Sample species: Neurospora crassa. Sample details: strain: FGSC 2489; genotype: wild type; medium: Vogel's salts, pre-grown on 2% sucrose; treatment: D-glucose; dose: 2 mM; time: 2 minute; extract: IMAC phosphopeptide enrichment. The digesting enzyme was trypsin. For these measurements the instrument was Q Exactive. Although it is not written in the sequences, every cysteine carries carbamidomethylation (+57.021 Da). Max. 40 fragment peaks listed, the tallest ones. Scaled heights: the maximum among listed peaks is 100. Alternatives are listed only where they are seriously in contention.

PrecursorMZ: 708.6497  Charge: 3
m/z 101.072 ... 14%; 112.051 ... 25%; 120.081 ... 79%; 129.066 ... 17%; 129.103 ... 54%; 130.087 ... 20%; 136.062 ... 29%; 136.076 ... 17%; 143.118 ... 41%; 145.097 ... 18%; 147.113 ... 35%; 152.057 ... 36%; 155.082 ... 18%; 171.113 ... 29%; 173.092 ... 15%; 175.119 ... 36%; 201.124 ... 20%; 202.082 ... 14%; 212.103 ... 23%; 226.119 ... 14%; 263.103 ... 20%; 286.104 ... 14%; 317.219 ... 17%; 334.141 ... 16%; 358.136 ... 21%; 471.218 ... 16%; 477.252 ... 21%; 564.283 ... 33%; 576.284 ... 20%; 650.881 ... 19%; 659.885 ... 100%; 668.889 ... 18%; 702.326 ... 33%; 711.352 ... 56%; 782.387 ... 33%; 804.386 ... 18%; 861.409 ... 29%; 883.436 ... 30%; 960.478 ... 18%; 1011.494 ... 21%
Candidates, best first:
* SSNS(ph)LVTDSAAGATAFSCGLK (prob. 0.35)
* S(ph)SNSLVTDSAAGATAFSCGLK (prob. 0.25)
* SS(ph)NSLVTDSAAGATAFSCGLK (prob. 0.20)
* SSNSLVTDS(ph)AAGATAFSCGLK (prob. 0.15)
Organism: Neurospora crassa; Measured neutral mass: 2122.927 Da
Identified fragments (first sequence): 120.081 is Imm-F; 711.352 is y6; 129.103 is y1-H2O; 147.113 is y1; 564.283 is y5; 782.387 is y7; 883.436 is y8; 1011.494 is y10; 358.136 is b4-H3PO4; 477.252 is y4; 130.087 is y1-NH3; 317.219 is y3; 471.218 is b5-H3PO4